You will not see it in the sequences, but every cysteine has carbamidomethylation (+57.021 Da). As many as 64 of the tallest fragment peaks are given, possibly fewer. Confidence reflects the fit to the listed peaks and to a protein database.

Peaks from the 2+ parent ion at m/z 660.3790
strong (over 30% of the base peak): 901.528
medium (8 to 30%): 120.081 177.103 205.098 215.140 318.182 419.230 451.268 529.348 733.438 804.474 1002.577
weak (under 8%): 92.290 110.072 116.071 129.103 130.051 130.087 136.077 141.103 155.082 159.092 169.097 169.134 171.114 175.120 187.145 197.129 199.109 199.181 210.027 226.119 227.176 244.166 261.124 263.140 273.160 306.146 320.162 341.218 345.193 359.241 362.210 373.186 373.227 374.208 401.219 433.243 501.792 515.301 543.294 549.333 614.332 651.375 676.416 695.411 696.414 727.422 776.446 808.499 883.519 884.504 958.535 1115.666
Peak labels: 901.53 [y9], 205.10 [b2], 177.10 [a2], 120.08 [F immonium], 733.44 [y7], 804.47 [y8], 1002.58 [y10], 318.18 [b3], 215.14 [int. LT], 451.27 [y9^2], 419.23 [b4], 529.35 [y5], 175.12 [y1], 169.10 [int. PA], 141.10 [int. PA-CO], 187.15 [int. LT-CO], 884.50 [y9-NH3], 676.42 [y6], 226.12 [int. PAG], 359.24 [y3], 401.22 [b4-H2O], 362.21 [int. FLT], 501.79 [y10^2], 1115.67 [y11], 197.13 [int. LT-H2O], 199.11 [int. TP], 373.19 [int. PAGF], 651.38 [precursor-H2O^2], 171.11 [int. GI], 543.29 [int. PAGFGI], 549.33 [y11-H2O^2]
Proposed sequence: GFLTPAGFGIALR
P(correct): 99%
Chemical formula: C63H98N16O15
Precursor mass error: +2.8 ppm
Matched intensity: 82%
Bonds covered: 9 of 12
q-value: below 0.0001
Source protein: UBA/TS-N domain-containing protein (FUG_LOCUS336988, A0A2H3HDQ6)
Position in protein: 66-78
Measured neutral mass: 1318.743 Da
Stretches of unproven order: G1-F2, G9-I10, A11-L12

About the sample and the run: The sample comes from Fusarium graminearum. The study characterises heat shock-induced stress granule-like structures in the wheat pathogen Fusarium graminearum, using purification followed by RNA-seq and proteomics. Proteins in the stress granule-enriched fraction were compared with whole-cell lysate under heat shock to find putative stress granule components, such as the mRNA export factor FgYra1. Experimental condition: extract: stress granule-enriched fraction. The digesting enzyme was trypsin. The instrument was Q Exactive.